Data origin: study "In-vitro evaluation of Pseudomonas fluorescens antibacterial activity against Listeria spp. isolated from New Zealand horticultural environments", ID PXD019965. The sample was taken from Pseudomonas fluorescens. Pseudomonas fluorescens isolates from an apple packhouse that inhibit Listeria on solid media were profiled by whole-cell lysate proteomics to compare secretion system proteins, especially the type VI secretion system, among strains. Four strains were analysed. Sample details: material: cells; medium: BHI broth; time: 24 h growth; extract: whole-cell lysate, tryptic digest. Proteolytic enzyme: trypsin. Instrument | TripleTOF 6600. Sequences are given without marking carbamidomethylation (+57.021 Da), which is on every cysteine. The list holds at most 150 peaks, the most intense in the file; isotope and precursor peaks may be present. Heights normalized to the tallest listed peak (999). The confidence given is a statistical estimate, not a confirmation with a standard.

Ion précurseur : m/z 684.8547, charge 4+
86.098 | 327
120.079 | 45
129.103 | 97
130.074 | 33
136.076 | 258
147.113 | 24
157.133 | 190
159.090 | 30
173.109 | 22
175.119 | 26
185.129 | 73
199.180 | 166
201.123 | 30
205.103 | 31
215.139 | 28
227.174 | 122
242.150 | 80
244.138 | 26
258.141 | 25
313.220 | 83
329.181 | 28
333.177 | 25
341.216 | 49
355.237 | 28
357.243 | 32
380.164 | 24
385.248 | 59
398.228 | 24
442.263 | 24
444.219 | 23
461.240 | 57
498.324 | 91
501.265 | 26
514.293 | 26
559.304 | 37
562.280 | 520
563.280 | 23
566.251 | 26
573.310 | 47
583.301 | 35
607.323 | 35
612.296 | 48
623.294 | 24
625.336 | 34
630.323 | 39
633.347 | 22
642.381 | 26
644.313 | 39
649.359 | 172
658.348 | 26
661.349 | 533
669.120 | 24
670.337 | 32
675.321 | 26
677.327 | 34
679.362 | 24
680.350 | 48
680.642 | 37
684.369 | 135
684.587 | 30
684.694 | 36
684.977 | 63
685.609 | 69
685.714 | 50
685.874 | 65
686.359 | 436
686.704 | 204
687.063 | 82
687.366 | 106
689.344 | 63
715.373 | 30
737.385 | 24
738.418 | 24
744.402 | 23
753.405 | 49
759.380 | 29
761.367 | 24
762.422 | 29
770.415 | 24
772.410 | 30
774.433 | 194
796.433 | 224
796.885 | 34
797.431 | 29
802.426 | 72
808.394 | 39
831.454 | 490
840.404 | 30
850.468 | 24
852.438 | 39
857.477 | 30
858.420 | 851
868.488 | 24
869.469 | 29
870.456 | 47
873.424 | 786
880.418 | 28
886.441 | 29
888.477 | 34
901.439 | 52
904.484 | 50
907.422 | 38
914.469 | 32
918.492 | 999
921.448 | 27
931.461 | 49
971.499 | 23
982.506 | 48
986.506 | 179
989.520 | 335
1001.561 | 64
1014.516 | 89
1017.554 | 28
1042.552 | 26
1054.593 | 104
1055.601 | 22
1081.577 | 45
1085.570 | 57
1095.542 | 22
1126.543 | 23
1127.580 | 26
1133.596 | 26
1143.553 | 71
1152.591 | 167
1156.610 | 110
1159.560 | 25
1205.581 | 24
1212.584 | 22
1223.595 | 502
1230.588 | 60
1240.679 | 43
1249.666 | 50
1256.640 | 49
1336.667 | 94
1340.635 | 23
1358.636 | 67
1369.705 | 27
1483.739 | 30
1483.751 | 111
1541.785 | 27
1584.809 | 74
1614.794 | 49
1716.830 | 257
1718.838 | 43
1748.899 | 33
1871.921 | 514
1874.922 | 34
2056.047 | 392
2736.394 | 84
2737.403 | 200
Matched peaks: 86.10 -> imm. L/I, 129.10 -> y_1-H2O, 136.08 -> imm. Y, 147.11 -> y_1, 199.18 -> a_2, 227.17 -> b_2, 242.15 -> int IGA, 258.14 -> y_2-H2O, 329.18 -> int VTQ, 333.18 -> y_3, 355.24 -> b_4, 442.26 -> int LVTQ, 461.24 -> y_4, 562.28 -> y_5, 563.28 -> y_5 13C, 644.31 -> y_6-NH3, 661.35 -> y_6, 680.35 -> precursor-H2O^4+, 774.43 -> y_7, 796.89 -> y_15-NH3^2+, 831.45 -> y_8, 852.44 -> b_9-H2O, 870.46 -> b_9, 901.44 -> b_17-NH3^2+, 918.49 -> y_9, 971.50 -> y_10-H2O, 989.52 -> y_10, 1127.58 -> b_11, 1152.59 -> y_11, 1240.68 -> b_12, 1369.71 -> b_13, 1584.81 -> b_15, 2736.39 -> precursor, 2737.40 -> precursor 13C
Candidate: IIGAATDEVKEIESQYASGLVTQGEK (prob. 90%)
Mods: none
Elemental formula: C118H194N30O44
Calculated monoisotopic mass: 2735.3865 Da
Mass error: +1.2 ppm
Explained intensity: 37%
Bonds covered: 16 of 25
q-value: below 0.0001
Organism: Pseudomonas fluorescens
Neutral mass: 2735.390 Da